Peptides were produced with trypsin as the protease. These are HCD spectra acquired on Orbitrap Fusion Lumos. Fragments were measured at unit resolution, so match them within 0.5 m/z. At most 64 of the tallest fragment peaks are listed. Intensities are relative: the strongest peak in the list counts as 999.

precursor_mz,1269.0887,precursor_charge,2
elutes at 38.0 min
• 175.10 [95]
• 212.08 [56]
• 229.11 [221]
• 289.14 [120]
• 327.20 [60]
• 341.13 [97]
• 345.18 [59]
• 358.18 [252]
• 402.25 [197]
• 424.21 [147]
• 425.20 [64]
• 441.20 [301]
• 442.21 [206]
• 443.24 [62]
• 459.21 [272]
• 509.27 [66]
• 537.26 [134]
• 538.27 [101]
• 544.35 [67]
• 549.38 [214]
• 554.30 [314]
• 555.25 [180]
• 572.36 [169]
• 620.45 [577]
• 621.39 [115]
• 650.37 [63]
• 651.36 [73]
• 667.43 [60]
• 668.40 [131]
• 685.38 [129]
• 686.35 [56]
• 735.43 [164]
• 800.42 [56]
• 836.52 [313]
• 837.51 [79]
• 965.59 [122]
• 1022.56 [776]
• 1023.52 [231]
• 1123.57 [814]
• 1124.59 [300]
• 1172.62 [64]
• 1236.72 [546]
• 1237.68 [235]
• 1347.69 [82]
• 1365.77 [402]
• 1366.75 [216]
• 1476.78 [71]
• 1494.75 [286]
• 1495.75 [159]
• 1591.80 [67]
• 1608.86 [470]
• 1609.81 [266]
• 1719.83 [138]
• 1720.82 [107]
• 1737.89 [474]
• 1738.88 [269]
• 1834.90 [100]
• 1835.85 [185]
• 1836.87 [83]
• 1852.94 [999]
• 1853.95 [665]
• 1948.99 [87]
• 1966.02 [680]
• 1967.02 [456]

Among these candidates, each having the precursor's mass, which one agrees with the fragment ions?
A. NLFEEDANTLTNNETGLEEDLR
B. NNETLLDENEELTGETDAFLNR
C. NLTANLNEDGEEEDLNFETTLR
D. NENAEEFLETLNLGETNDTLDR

B; NNETLLDENEELTGETDAFLNR. A count of matched b and y ions gives 2 for A, 24 for B, 4 for C and 2 for D.

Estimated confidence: 99%
Ion assignments: 1852.94 = y16; 1123.57 = y10; 1022.56 = y9; 1966.02 = y17; 1853.95 = y16 13C; 620.45 = y5; 1236.72 = y11; 1737.89 = y15; 1608.86 = y14; 1967.02 = y17 13C; 1365.77 = y12; 554.30 = b5-H2O; 836.52 = y7; 441.20 = b4-H2O; 1124.59 = y10 13C; 1494.75 = y13; 459.21 = b4; 1738.88 = y15 13C; 1609.81 = y14 13C; 358.18 = b3; 1237.68 = y11 13C; 1023.52 = y9 13C; 229.11 = b2; 1366.75 = y12 13C; 549.38 = y4; 402.25 = y3; 1835.85 = y16-NH3; 572.36 = b5; 735.43 = y6; 1495.75 = y13 13C; 1719.83 = y15-H2O; 668.40 = b6-NH3; 685.38 = b6; 965.59 = y8; 289.14 = y2; 621.39 = y5 13C; 1834.90 = y16-H2O; 341.13 = b3-NH3; 175.10 = y1; 1948.99 = y17-NH3; 1836.87 = y16-NH3 13C; 1347.69 = y12-H2O; 837.51 = y7 13C; 1476.78 = y13-H2O; 1591.80 = y14-NH3; 544.35 = a5; 1172.62 = b10; 667.43 = b6-H2O; 800.42 = b7; 686.35 = b6 13C; 212.08 = b2-NH3